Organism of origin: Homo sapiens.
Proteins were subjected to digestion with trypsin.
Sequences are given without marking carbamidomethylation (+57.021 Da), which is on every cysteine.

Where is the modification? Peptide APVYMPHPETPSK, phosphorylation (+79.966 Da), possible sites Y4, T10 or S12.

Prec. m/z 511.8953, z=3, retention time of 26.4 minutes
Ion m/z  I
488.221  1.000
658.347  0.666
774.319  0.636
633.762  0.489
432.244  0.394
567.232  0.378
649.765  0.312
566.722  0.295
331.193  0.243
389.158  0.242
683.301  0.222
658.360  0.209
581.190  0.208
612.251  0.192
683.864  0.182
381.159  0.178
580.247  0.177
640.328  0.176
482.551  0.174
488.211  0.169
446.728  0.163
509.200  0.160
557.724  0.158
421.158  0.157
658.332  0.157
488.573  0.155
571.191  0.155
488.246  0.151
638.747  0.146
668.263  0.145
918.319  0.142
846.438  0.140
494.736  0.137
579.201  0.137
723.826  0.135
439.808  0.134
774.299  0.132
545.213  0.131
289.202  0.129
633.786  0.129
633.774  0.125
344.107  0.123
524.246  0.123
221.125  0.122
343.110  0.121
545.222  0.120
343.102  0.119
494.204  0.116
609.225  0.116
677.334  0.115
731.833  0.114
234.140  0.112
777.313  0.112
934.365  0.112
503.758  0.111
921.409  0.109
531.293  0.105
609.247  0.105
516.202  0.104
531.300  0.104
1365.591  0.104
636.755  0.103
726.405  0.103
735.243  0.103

Fits Y4, not T10: y4 at 432.244, y8^2+ at 446.728 and y6 at 658.347. y3 at 331.193, y4 at 432.244 and y6 at 658.347: consistent with Y4, not with S12. The position is Y4, as in APVY(ph)MPHPETPSK.

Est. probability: 0.99
Ion assignments:
234.140: y2
331.193: y3
432.244: y4
446.728: y8^2+
488.221: y12^3+
633.762: y10^2+
640.328: y6-H2O
658.347: y6
683.301: y11^2+
731.833: y12^2+
1365.591: y11